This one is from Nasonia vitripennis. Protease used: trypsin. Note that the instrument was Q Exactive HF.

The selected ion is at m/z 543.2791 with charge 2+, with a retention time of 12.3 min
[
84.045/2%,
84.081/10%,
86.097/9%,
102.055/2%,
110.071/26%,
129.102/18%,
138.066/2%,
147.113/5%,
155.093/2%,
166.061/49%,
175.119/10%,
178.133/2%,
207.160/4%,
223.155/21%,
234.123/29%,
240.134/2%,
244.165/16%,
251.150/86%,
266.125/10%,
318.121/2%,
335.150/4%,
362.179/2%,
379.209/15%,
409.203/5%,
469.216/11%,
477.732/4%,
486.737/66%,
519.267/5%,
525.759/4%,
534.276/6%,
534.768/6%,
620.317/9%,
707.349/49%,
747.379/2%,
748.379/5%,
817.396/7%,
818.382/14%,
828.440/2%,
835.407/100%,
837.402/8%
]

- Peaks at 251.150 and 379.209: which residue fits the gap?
  For a gap of 128.059, the match is glutamine (Q), with residue mass 128.059.

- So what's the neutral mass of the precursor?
  With 1.00728 as the proton mass, (m/z − 1.00728) × 2 = 1084.544 Da.

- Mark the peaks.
  175.119 [y1 +R], 335.150 [y2 +C[Carbamidomethyl]], 519.267 [y4 +AI], 620.317 [y5 +T], 707.349 [y6 +S], 835.407 [y7 +Q], 486.737 [y8^2 +H], 251.150 [b2 +IH], 379.209 [b3 +Q], 318.121 [y2-NH3], 817.396 [y7-H2O], 818.382 [y7-NH3], 409.203 [y7-H2O^2], 477.732 [y8-H2O^2], 362.179 [b3-NH3], 223.155 [a2], 534.276 [prec-H2O^2], 534.768 [prec-NH3^2], 266.125 [int HQ], 84.045 [Imm-Q-NH3], 86.097 [Imm-L/I], 110.071 [Imm-H]

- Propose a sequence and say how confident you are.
  IHQSTAIC[Carbamidomethyl]R
Probability: 0.99

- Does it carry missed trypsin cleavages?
  No missed cleavages.

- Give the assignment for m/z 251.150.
  The ion b2 gives the peak at m/z 251.150; it corresponds to the first 2 residues (IH), charge 1+.